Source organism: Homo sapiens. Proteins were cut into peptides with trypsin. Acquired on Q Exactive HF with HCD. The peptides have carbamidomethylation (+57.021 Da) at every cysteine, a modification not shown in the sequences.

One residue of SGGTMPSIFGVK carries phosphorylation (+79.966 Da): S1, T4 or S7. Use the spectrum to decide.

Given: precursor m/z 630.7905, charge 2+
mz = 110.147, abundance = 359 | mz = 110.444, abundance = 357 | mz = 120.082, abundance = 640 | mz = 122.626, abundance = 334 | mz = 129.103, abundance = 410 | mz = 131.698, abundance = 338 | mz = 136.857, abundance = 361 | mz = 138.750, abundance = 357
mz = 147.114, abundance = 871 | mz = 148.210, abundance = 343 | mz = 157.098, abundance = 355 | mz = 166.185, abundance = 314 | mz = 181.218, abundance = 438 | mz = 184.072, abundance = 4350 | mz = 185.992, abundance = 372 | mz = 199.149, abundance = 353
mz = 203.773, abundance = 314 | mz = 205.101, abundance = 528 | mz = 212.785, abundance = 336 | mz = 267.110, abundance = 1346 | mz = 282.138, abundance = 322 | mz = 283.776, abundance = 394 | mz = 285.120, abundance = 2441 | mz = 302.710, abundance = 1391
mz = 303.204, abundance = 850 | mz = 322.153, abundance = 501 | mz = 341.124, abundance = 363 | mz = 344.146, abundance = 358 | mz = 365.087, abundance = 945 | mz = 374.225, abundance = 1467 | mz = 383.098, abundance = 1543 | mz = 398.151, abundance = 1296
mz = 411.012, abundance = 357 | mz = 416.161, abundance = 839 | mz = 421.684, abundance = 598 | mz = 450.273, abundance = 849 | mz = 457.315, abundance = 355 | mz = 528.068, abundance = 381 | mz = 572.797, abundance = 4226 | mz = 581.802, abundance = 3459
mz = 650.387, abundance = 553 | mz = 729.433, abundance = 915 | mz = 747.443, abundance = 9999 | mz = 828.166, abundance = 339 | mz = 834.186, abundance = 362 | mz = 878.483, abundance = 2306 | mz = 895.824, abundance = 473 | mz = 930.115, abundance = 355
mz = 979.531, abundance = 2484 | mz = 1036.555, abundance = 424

Position of the modification: S1. Written out: S[Phospho]GGTMPSIFGVK. A fit to y9 at 979.531 and y10 at 1036.555 is obtained with S1 and not with T4. y7 at 747.443, y8 at 878.483 and y9 at 979.531: consistent with S1, not with S7.

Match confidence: 0.99
Fragment ions:
147.11 → y1
303.20 → y3
450.27 → y4
650.39 → y6
747.44 → y7
374.23 → y7^2
878.48 → y8
979.53 → y9
1036.56 → y10
383.10 → b4
129.10 → y1-H2O
729.43 → y7-H2O
184.07 → b3-H3PO4
285.12 → b4-H3PO4
365.09 → b4-H2O
416.16 → b5-H3PO4
581.80 → p-H3PO4^2
157.10 → internal GV
120.08 → imm F